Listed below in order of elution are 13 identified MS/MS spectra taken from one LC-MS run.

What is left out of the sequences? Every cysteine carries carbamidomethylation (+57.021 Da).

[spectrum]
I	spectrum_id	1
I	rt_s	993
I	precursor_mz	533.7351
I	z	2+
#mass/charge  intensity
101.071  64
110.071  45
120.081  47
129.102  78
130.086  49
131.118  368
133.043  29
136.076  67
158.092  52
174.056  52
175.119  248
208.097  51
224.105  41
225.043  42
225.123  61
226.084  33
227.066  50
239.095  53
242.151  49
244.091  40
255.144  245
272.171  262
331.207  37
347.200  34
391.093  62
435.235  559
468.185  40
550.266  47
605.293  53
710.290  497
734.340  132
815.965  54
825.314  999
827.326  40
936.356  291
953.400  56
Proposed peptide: LQDCDYPR
Confidence: 99%
Calculated monoisotopic mass: 1065.4549 Da
Error: +0.7 ppm
Explained intensity: 73%
Source protein: Oxidoreductase, zincbinding dehydrogenase superfamily protein (ACA1_315630, L8GYF9)
Residues: 28-35
Taxon: Acanthamoeba castellanii
Measured neutral mass: 1065.456 Da
Peak labels:
mz,ion
825.314,y6
435.235,y3
710.290,y5
936.356,y7-NH3
272.171,y2
175.119,y1
255.144,y2-NH3
136.076,imm Y
101.071,imm Q
391.093,int. DCD
225.123,b2-NH3
158.092,y1-NH3
242.151,b2
550.266,y4
468.185,y7-H2O++
244.091,int. QD
133.043,imm C(cam)

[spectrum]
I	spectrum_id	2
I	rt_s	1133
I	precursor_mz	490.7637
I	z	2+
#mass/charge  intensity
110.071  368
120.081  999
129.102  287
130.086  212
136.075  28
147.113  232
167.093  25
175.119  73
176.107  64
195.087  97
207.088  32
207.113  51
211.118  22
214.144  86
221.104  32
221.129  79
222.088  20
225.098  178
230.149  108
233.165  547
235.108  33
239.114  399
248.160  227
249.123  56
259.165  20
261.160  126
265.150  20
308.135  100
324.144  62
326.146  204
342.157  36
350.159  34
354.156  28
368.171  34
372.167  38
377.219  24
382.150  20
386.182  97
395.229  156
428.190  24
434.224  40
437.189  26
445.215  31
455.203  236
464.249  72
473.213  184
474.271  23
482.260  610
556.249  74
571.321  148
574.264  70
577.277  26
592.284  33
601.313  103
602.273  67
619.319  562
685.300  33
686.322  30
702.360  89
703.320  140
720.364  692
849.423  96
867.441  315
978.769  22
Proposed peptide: IFTHSFTK
Confidence: 99%
Calculated monoisotopic mass: 979.5127 Da
Error: +0.1 ppm
Explained intensity: 83%
Source protein: Uncharacterized protein (ACA1_253470, L8HAX9)
Residues: 52-59
Taxon: Acanthamoeba castellanii
Measured neutral mass: 979.513 Da
Peak labels:
mz,ion
120.081,imm F
720.364,y6
482.260,y4
619.319,y5
233.165,a2
239.114,int. TH
110.071,imm H
867.441,y7
129.102,y1-H2O
147.113,y1
248.160,y2
130.086,y1-NH3
326.146,int. THS
473.213,int. FTHS
225.098,int. HS
395.229,y3
261.160,b2
230.149,y2-H2O
601.313,y5-H2O
308.135,int. THS-H2O
386.182,int. FTH
849.423,y7-H2O
702.360,y6-H2O
221.129,int. FT-CO
464.249,y4-H2O
249.123,int. FT
207.113,int. SF-CO
434.224,y7++
372.167,int. HSF
368.171,int. FTH-H2O
235.108,int. SF
221.104,int. TH-H2O
207.088,int. HS-H2O
354.156,int. HSF-H2O
377.219,y3-H2O
211.118,int. TH-CO

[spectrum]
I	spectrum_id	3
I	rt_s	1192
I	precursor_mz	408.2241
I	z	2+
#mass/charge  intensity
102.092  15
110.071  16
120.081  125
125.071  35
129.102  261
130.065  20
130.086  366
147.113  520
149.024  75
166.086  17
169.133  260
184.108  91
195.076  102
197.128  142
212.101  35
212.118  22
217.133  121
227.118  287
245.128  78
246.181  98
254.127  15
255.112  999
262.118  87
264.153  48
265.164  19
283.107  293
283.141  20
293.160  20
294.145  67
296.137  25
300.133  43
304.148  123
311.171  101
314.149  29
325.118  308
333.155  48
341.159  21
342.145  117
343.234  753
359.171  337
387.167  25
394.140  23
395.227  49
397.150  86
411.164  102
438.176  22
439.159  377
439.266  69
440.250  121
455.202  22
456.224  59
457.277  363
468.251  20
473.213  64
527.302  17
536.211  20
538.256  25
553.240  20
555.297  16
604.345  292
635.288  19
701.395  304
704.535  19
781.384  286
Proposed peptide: NPFNPVK
Confidence: 99%
Calculated monoisotopic mass: 814.4337 Da
Error: -0.1 ppm
Explained intensity: 57%
Source protein: CBS domain containing protein (ACA1_382260, L8GVX6)
Residues: 170-176
Taxon: Acanthamoeba castellanii
Measured neutral mass: 814.434 Da
Peak labels:
mz,ion
343.234,y3
147.113,y1
130.086,y1-NH3
457.277,y4
359.171,b3
701.395,y6
604.345,y5
129.102,y1-H2O
169.133,int. PV-CO
197.128,int. PV
120.081,imm F
440.250,y4-NH3
217.133,int. PF-CO
342.145,b3-NH3
195.076,b2-NH3
311.171,int. NPV
246.181,y2
184.108,a2
262.118,int. FN
245.128,int. PF
439.266,y4-H2O
473.213,b4
456.224,int. PFNP
212.101,b2
455.202,b4-H2O
341.159,b3-H2O
553.240,b5-NH3

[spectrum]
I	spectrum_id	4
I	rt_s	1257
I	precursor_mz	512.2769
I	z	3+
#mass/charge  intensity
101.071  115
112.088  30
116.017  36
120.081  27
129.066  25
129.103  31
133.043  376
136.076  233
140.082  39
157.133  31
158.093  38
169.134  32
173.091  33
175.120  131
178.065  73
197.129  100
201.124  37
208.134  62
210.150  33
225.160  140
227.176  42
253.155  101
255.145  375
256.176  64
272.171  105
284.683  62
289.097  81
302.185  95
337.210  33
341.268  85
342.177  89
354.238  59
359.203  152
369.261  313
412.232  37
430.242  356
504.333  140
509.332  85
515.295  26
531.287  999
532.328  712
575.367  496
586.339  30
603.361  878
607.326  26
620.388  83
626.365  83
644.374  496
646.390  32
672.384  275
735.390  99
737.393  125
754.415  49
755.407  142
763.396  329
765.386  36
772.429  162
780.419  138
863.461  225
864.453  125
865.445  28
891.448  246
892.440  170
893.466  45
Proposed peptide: RVIYACQLTASPR
Confidence: 99%
Calculated monoisotopic mass: 1533.8086 Da
Error: +0.2 ppm
Explained intensity: 78%
Source protein: Eukaryotic translation elongation factor 2, putative (ACA1_220140, L8GT20)
Residues: 709-721
Taxon: Acanthamoeba castellanii
Measured neutral mass: 1533.809 Da
Peak labels:
mz,ion
531.287,y5
603.361,b5
532.328,b4
575.367,a5
644.374,y6
133.043,imm C(cam)
255.145,y2-NH3
430.242,y4
763.396,b6
369.261,b3
891.448,b7
136.076,imm Y
863.461,a7
772.429,y7
359.203,y3
755.407,y7-NH3
504.333,a4
175.120,y1
101.071,imm Q
272.171,y2
302.185,b5++
342.177,y3-NH3
341.268,a3
626.365,y6-H2O
289.097,int. CQ
256.176,b2
754.415,y7-H2O
158.093,y1-NH3
412.232,y4-H2O
173.091,int. TA
112.088,imm R-NH3
586.339,b5-NH3
120.081,b2-NH3++
515.295,b4-NH3

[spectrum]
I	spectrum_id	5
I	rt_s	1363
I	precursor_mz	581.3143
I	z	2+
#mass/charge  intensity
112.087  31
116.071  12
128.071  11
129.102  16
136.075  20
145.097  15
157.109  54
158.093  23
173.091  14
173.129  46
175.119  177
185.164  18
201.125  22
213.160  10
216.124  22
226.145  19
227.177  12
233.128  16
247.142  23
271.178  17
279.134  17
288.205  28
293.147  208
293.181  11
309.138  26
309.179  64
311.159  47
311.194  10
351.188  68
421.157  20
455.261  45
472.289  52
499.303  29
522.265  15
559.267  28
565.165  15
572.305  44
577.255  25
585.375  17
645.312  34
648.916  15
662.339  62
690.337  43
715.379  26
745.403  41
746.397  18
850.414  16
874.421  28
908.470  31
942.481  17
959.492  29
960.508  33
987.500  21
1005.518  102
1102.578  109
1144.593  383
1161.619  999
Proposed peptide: RPYCIPSLR
Confidence: 99%
Calculated monoisotopic mass: 1160.6124 Da
Error: +1.4 ppm
Explained intensity: 54%
Source protein: Twinarginine translocation pathway protein, putative (ACA1_068450, L8HFQ2)
Residues: 360-368
Taxon: Acanthamoeba castellanii
Measured neutral mass: 1160.614 Da
Peak labels:
mz,ion
1161.619,parent
175.119,y1
1005.518,y8
157.109,y1-H2O
472.289,y4
455.261,y4-NH3
572.305,parent-H2O++
690.337,b5
745.403,y6
112.087,imm R-NH3
908.470,y7
874.421,b7
288.205,y2
577.255,b4
158.093,y1-NH3
987.500,b8
421.157,int. PYC
136.075,imm Y
585.375,y5
271.178,y2-NH3

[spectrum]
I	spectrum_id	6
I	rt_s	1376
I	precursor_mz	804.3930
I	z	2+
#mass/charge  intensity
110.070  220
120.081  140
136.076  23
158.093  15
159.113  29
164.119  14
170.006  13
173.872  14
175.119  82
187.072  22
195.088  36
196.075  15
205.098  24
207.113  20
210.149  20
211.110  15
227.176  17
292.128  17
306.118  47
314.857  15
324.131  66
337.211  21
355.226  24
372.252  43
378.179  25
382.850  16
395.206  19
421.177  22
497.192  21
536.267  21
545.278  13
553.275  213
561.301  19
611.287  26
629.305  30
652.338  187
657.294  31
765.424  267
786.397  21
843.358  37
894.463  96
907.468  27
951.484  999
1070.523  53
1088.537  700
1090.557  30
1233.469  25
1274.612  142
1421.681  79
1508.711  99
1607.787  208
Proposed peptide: VSFGEHGEIVGTGYR
Confidence: 99%
Calculated monoisotopic mass: 1606.7740 Da
Error: -1.6 ppm
Explained intensity: 90%
Source protein: Cell wall anchor domain containing protein (ACA1_090200, L8GUW8)
Residues: 165-179
Taxon: Acanthamoeba castellanii
Measured neutral mass: 1606.771 Da
Peak labels:
mz,ion
951.484,y9
1088.537,y10
765.424,y7
110.070,imm H
553.275,y5
1607.787,parent
652.338,y6
1274.612,y12
120.081,imm F
1508.711,y14
894.463,y8
175.119,y1
1421.681,y13
324.131,int. GEH
1070.523,y10-H2O
306.118,int. GEH-H2O
843.358,b8
195.088,int. HG
657.294,b6
629.305,y12-NH3++
159.113,a2
378.179,y3-NH3
205.098,int. FG
136.076,imm Y
187.072,int. GE
536.267,y10-NH3++
395.206,y3
292.128,int. SFG
158.093,y1-NH3

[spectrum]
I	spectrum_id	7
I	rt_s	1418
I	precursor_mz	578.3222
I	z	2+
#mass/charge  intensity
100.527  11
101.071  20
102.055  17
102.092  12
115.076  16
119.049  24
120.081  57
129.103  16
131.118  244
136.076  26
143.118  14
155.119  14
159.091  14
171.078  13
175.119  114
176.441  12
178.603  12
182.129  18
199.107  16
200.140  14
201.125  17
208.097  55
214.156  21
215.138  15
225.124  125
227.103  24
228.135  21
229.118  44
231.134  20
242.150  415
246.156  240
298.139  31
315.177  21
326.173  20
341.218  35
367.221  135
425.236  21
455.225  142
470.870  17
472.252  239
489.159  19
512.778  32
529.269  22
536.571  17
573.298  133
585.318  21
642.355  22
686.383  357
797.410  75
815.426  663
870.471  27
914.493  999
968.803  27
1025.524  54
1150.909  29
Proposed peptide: IQVELTPEAR
Confidence: 99%
Calculated monoisotopic mass: 1154.6295 Da
Error: +0.3 ppm
Explained intensity: 80%
Source protein: ATPase with chaperone activity, putative (ACA1_369850, L8GZ67)
Residues: 673-682
Taxon: Acanthamoeba castellanii
Measured neutral mass: 1154.630 Da
Peak labels:
mz,ion
914.493,y8
815.426,y7
242.150,b2
686.383,y6
246.156,y2
472.252,y4
455.225,y4-NH3
573.298,y5
225.124,b2-NH3
175.119,y1
797.410,y7-H2O
1025.524,y9-NH3
229.118,int. VE
341.218,b3
512.778,y9-H2O++
298.139,int. PEA
227.103,int. PE
228.135,int. QV
214.156,a2
101.071,imm Q
102.055,imm E
201.125,int. VE-CO
199.107,int. TP
215.138,int. LT
200.140,int. QV-CO

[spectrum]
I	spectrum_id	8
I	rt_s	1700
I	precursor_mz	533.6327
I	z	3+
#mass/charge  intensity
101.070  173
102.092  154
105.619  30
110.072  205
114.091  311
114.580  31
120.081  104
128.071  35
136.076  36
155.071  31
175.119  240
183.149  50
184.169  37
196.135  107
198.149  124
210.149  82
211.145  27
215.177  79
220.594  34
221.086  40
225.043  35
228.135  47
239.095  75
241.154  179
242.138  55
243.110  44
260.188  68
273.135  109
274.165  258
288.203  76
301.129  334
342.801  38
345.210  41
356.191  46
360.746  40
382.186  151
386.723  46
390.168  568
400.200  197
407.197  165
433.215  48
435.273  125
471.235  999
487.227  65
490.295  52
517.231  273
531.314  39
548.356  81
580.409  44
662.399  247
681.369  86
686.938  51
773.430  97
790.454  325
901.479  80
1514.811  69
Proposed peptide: HYVAPLQQNIFIR
Confidence: 99%
Calculated monoisotopic mass: 1597.8729 Da
Error: +2.1 ppm
Explained intensity: 53%
Source protein: Eukaryotic translation initiation factor 3 subunit A (ACA1_218600, L8GSV9)
Residues: 423-435
Taxon: Acanthamoeba castellanii
Measured neutral mass: 1597.876 Da
Peak labels:
mz,ion
471.235,b4
301.129,b2
790.454,y6
662.399,y5
175.119,y1
110.072,imm H
400.200,b3
101.070,imm Q
382.186,b3-H2O
435.273,y3
273.135,a2
120.081,imm F
773.430,y6-NH3
681.369,b6
548.356,y4
288.203,y2
183.149,int. PL-CO
228.135,int. NI
356.191,int. QNI
243.110,int. QN
136.076,imm Y
211.145,int. PL

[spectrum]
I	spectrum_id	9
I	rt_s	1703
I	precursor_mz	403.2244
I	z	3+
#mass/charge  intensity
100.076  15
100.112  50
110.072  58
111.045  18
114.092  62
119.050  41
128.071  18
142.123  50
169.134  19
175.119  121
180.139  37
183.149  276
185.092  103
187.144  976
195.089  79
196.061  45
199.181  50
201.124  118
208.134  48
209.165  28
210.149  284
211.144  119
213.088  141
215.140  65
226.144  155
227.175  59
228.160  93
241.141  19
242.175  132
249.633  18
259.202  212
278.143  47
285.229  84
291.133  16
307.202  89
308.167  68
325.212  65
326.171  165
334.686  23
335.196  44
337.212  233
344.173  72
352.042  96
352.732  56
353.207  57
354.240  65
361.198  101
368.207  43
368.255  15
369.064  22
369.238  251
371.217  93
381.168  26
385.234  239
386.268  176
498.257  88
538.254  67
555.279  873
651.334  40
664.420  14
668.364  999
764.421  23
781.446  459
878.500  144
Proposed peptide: TLDPLIGHWR
Confidence: 99%
Calculated monoisotopic mass: 1206.6509 Da
Error: +0.4 ppm
Explained intensity: 62%
Source protein: HAM1-like N-terminal domain-containing protein (ACA1_157970, L8H976)
Residues: 421-430
Taxon: Acanthamoeba castellanii
Measured neutral mass: 1206.651 Da
Peak labels:
mz,ion
668.364,y5
187.144,a2
555.279,y4
781.446,y6
183.149,int. PL-CO
326.171,y5-NH3++
878.500,y7
213.088,int. DP
175.119,y1
211.144,int. PL
185.092,int. DP-CO
361.198,y2
498.257,y3
195.089,int. GH
344.173,y2-NH3
538.254,y4-NH3
215.140,b2
227.175,int. LI
110.072,imm H
199.181,int. LI-CO
278.143,y4++
651.334,y5-NH3
381.168,int. GHW
764.421,y6-NH3
334.686,y5++
249.633,y3++

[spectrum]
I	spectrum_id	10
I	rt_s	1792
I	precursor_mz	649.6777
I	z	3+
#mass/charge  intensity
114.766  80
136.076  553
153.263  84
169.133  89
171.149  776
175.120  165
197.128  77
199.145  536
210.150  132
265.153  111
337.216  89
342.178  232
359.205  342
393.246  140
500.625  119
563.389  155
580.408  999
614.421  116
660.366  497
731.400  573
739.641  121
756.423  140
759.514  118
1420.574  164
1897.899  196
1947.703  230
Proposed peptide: VVVDPVSATYNAATSLPSR
Confidence: 90%
Calculated monoisotopic mass: 1946.0109 Da
Error: +0.2 ppm
Explained intensity: 56%
Source protein: Uncharacterized protein (ACA1_174580, L8HHV7)
Residues: 118-136
Taxon: Acanthamoeba castellanii
Measured neutral mass: 1946.011 Da
Peak labels:
mz,ion
171.149,a2
731.400,y7
136.076,imm Y
199.145,b2
660.366,y6
359.205,y3
342.178,y3-NH3
175.120,y1
169.133,int. PV-CO
197.128,int. PV

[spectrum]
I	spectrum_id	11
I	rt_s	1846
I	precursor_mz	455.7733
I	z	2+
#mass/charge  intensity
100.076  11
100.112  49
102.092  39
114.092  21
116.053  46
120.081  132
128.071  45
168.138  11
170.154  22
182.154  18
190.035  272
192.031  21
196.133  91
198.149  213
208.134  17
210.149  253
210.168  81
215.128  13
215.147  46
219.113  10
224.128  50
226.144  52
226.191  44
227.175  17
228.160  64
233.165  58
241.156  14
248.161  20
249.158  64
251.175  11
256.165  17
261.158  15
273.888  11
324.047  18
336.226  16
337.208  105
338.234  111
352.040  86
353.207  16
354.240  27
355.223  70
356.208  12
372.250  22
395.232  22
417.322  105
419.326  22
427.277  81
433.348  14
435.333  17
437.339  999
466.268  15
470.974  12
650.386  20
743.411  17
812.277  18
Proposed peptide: IFAIAFTK
Confidence: 90%
Calculated monoisotopic mass: 909.5324 Da
Error: -0.4 ppm
Explained intensity: 10%
Source protein: Small ribosomal subunit protein eS1 (ACA1_220040, L8GQT3)
Residues: 138-145
Taxon: Acanthamoeba castellanii
Measured neutral mass: 909.532 Da
Peak labels:
mz,ion
120.081,imm F
427.277,b4-H2O
233.165,a2
395.232,y3
248.161,y2
650.386,y6
466.268,y4
261.158,b2

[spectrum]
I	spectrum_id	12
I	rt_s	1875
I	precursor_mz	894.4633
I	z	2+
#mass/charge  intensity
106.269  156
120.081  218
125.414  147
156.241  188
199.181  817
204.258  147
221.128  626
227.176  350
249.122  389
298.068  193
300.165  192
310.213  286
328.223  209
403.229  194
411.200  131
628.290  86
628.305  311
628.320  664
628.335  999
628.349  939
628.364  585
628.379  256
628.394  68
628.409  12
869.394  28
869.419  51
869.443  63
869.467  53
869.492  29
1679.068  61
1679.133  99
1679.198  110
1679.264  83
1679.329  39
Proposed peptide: IITFIDDNLDPGAGQAK
Confidence: 90%
Calculated monoisotopic mass: 1786.9101 Da
Error: +1.1 ppm
Explained intensity: 37%
Source protein: Cell wall anchor domain containing protein (ACA1_090200, L8GUW8)
Residues: 123-139
Taxon: Acanthamoeba castellanii
Measured neutral mass: 1786.912 Da
Peak labels:
mz,ion
628.335,y7
199.181,a2
227.176,b2
310.213,b3-H2O
120.081,imm F
328.223,b3
403.229,y4
411.200,int. PGAGQ

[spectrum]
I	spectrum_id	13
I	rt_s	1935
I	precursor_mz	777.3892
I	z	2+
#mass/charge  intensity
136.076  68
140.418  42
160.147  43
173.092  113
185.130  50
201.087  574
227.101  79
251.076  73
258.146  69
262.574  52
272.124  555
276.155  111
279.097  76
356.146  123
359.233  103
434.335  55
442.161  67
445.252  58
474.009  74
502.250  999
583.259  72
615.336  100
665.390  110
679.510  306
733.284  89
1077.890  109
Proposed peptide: AEALLDYYLPEEK
Confidence: 90%
Calculated monoisotopic mass: 1552.7661 Da
Error: -1.4 ppm
Explained intensity: 72%
Source protein: Uncharacterized protein (ACA1_174580, L8HHV7)
Residues: 141-153
Taxon: Acanthamoeba castellanii
Measured neutral mass: 1552.764 Da
Peak labels:
mz,ion
502.250,y4
201.087,b2
272.124,b3
356.146,int. PEE
173.092,a2
276.155,y2
615.336,y5
227.101,int. PE
279.097,int. DY
258.146,y2-H2O
136.076,imm Y
442.161,int. DYY
185.130,int. AL

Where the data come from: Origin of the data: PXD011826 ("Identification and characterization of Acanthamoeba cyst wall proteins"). Species: Acanthamoeba castellanii str. Neff. Cysts bead-beaten, cyst walls purified on Percoll gradient and membrane filtration, reduced, alkylated, trypsin or chymotrypsin digestion; C18 nanoUPLC, 2-40% ACN gradient 40 or 90 min, Q Exactive or Q Exactive HF, data-dependent. Sample details: strain: Neff; material: purified mature cyst walls. Proteins were cut into peptides with trypsin.